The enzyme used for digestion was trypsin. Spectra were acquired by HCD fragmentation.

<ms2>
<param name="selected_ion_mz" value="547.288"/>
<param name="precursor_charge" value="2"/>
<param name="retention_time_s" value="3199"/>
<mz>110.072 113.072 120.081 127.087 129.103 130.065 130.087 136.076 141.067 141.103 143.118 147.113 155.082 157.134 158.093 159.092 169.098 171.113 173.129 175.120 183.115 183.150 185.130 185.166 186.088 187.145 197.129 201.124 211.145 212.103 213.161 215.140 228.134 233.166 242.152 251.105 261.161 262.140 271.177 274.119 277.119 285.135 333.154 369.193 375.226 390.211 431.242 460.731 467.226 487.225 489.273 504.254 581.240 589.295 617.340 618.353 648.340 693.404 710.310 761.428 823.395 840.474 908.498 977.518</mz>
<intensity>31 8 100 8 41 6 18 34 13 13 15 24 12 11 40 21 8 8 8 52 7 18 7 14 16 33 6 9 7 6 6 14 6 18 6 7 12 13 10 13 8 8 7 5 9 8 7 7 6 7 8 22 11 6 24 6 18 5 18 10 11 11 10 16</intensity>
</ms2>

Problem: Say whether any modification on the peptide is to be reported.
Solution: No modifications to list.

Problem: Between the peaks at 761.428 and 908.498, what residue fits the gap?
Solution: Gap of 147.070 observed, consistent with residue mass 147.068 for phenylalanine (F).

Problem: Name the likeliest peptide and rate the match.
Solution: NAFISWIDK (almost certain, 99%)

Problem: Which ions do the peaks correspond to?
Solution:
m/z 120.08: Imm-F
m/z 129.10: y1-H2O
m/z 130.09: y1-NH3
m/z 147.11: y1
m/z 158.09: a2
m/z 159.09: Imm-W
m/z 186.09: b2
m/z 262.14: y2
m/z 333.15: b3
m/z 375.23: y3
m/z 648.34: y5
m/z 761.43: y6
m/z 908.50: y7

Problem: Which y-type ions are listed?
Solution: y1, y2, y3, y5, y6 and y7.

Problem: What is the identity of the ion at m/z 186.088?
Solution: The ion b2 gives the peak at m/z 186.088; it corresponds to the first 2 residues (NA), charge 1+.

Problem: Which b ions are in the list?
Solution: b2 and b3.

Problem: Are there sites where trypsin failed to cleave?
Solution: No missed cleavages.